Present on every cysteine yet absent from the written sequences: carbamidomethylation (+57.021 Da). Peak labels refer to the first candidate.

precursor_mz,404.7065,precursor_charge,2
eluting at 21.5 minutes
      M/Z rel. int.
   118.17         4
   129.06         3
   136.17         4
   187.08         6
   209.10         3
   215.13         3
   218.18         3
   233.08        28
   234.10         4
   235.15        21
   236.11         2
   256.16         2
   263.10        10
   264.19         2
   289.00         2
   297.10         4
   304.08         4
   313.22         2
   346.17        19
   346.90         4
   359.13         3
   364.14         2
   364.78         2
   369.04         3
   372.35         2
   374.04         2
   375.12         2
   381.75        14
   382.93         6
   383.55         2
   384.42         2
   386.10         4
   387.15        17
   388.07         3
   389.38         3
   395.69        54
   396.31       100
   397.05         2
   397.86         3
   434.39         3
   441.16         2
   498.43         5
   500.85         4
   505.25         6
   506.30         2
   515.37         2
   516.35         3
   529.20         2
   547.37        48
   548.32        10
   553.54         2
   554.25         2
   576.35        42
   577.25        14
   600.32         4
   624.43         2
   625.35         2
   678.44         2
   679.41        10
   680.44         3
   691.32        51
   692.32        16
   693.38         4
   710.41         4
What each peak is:
y1 +V	118.17
y2 +D	233.08
y3 +A	304.08
y6 +PQA	600.32
b2 +AH	209.10
b5 +PQA	505.25
b6 +A	576.35
b7 +D	691.32
b7++	346.17
y2-H2O	215.13
parent-H2O++	395.69
b5 isotope	506.30
b6 isotope	577.25
b7 isotope	692.32
Match: AHPQAADV
Match confidence: 99%
Molecular formula: C34H53N11O12
Mass error: +13.5 ppm
Intensity explained: 42%
Backbone bonds with an ion: 4 of 7
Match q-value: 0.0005
Measured neutral mass: 807.398 Da
Order not shown by the fragments: A1-H2, P3-A5

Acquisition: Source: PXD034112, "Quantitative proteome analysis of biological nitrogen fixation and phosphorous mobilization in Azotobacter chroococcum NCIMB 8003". Sample details: organism: Azotobacter chroococcum; strain: NCIMB 8003; material: cells. Enzyme: trypsin. The instrument in this experiment was Orbitrap Fusion; ions were fragmented by CID. Fragment tolerance: 0.5 m/z.